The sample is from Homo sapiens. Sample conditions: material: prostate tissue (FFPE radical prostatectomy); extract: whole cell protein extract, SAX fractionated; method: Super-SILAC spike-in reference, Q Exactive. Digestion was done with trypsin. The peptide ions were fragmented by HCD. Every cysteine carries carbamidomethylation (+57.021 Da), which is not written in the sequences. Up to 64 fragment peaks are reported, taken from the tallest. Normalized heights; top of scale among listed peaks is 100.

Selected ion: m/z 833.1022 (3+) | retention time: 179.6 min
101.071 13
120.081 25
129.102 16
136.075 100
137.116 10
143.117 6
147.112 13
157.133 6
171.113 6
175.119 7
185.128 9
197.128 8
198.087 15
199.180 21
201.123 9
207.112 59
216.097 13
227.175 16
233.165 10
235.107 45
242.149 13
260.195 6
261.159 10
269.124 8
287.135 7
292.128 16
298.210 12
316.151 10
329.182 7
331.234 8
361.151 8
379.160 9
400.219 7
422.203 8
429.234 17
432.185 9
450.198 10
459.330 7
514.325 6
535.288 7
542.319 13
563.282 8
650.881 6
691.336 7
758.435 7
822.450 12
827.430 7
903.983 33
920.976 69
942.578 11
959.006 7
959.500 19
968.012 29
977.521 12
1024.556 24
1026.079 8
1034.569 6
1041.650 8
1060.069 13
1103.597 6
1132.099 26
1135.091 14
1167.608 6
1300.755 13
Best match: YAGSALQYEDVSTAVQNLQKALK
Chance of being right: 0.99
Runners-up: nothing close
Error: -0.5 ppm
Bond coverage: 15 of 22
Organism: Homo sapiens
Measured neutral mass: 2496.285 Da
Fragment matches: immonium Q 101.071 | y1-18 129.102 | immonium Y 136.075 | internal-AV-28 143.117 | y1 147.112 | internal-AL-28 157.133 | internal-AV 171.113 | internal-AL 185.128 | internal-AGS-18 198.087 | a2 207.112 | internal-AGS 216.097 | b2 235.107 | internal-LQ 242.149 | y2 260.195 | internal-AGSA 287.135 | b3 292.128 | internal-GSAL 329.182 | y3 331.234 | b4-18 361.151 | b4 379.160 | internal-SALQ 400.219 | a5 422.203 | b5-18 432.185 | b5 450.198 | y4 459.330 | a6 535.288 | b6 563.282 | y12(2+) 650.881 | b7 691.336 | y15(2+) 822.450 | precursor-17(3+) 827.430 | y16(2+) 903.983 | y8 942.578 | y17-18(2+) 959.006 | y17-17(2+) 959.500 | y17(2+) 968.012 | y18(2+) 1024.556 | y9 1041.650 | y19(2+) 1060.069 | y20(2+) 1103.597 | y21(2+) 1132.099 | y22(2+) 1167.608 | y12 1300.755